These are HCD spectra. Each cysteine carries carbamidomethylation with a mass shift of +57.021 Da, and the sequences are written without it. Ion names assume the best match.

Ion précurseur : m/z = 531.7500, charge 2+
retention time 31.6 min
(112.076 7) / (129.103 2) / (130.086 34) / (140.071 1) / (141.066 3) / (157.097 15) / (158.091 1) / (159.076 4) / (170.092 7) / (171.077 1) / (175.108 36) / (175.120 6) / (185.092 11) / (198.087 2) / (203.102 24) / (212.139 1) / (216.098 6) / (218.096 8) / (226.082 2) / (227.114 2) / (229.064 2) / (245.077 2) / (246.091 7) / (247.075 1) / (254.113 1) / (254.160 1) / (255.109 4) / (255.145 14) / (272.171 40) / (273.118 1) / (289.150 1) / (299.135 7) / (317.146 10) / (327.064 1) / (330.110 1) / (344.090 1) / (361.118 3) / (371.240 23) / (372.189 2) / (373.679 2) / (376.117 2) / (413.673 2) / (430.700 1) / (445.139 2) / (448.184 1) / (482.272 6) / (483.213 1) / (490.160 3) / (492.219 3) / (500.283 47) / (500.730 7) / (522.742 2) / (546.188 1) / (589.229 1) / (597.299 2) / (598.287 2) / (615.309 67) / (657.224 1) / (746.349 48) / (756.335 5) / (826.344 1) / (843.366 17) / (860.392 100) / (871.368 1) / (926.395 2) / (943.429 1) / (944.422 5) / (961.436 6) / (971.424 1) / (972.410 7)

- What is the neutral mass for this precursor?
  Evaluating 2 × (m/z − 1.00728) gives 1061.485 Da.

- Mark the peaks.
  - y(1), 175.120
- y(2), 272.171
- y(3), 371.240
- y(4), 500.283
- y(5), 615.309
- y(6), 746.349
- y(6)^2, 373.679
- y(7), 860.392
- y(7)^2, 430.700
- y(8), 961.436
- b(2), 203.102
- b(3), 317.146
- b(4), 448.184
- y(1)-NH3, 158.091
- y(2)-H2O, 254.160
- y(2)-NH3, 255.145
- y(4)-H2O, 482.272
- y(5)-H2O, 597.299
- y(5)-NH3, 598.287
- y(7)-NH3, 843.366
- y(8)-H2O, 943.429
- y(8)-NH3, 944.422
- b(2)-H2O, 185.092
- b(3)-H2O, 299.135
- b(5)-NH3, 546.188
- a(2), 175.108
- a(3), 289.150
- precursor-H2O^2, 522.742
- internal-TN-H2O, 198.087
- internal-TN, 216.098
- internal-NM-CO, 218.096
- internal-DE, 245.077
- internal-NM, 246.091
- internal-MD, 247.075
- internal-NMD, 361.118
- internal-MDE, 376.117
- internal-NMDE, 490.160

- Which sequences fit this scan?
  TTNMDEVPR
Estimated probability: 99%

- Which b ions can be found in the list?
  b2, b3 and b4.

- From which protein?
  Low density lipoprotein receptor adapter protein 1 (LDLRAP1, Q5SW96), residues 230 to 238.